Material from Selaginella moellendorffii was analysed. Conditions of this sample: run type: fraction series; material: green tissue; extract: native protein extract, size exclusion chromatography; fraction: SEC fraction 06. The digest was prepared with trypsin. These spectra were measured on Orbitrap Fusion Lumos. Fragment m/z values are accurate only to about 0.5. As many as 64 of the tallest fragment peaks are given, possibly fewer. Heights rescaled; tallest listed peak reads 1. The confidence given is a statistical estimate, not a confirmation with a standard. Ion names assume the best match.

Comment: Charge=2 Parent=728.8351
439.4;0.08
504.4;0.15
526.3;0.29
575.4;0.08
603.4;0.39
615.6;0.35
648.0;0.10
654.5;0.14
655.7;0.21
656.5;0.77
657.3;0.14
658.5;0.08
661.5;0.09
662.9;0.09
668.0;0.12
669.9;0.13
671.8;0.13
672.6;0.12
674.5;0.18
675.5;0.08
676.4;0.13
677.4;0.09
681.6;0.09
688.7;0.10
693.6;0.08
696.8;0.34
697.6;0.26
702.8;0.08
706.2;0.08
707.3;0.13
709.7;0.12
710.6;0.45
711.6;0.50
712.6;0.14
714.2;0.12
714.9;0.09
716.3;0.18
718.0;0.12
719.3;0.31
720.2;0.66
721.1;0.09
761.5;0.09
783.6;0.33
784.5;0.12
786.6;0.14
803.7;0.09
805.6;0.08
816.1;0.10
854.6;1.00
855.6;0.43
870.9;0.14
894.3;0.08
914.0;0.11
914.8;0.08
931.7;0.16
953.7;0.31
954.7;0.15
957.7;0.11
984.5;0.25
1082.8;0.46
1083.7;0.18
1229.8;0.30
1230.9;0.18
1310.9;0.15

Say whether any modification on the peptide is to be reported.
Yep: oxidation on M3.

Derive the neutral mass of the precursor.
Neutral mass: 1455.656 Da; formula: (m/z − 1.00728) × 2.

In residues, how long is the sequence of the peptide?
Length: 12 residues.

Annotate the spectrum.
439.4 [y3]; 526.3 [y4]; 654.5 [y5]; 783.6 [y6]; 854.6 [y7]; 953.7 [y8]; 1082.8 [y9]; 1229.8 [y10]; 615.6 [y10^2]; 504.4 [b4]; 603.4 [b5]; 674.5 [b6]; 803.7 [b7]; 931.7 [b8]; 656.5 [b6-H2O]; 786.6 [b7-NH3]; 575.4 [a5]; 720.2 [prec-H2O^2]; 675.5 [b6 M+1]; 784.5 [y6 M+1]; 855.6 [y7 M+1]; 954.7 [y8 M+1]; 1083.7 [y9 M+1]; 1230.9 [y10 M+1]

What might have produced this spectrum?
NLM(+15.99)EVAEQSYEK - confident, 99%